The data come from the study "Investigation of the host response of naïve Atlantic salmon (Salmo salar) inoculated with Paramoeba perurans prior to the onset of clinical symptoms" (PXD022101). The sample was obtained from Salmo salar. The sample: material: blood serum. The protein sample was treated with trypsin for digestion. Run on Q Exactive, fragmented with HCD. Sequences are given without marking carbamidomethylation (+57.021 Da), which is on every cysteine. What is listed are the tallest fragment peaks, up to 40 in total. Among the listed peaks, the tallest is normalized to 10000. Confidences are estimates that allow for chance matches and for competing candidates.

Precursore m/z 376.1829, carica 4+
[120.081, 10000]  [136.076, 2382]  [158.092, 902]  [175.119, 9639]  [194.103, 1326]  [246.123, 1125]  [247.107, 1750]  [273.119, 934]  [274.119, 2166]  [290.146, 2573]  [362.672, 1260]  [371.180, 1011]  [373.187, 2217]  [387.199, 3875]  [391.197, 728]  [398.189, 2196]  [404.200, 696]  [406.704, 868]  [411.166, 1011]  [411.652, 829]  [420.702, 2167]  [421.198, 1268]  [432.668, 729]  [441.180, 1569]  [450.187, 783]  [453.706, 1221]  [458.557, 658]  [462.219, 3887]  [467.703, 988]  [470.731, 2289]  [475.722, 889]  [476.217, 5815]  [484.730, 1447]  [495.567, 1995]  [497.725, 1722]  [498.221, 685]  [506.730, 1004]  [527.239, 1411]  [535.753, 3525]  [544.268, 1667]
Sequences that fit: unidentified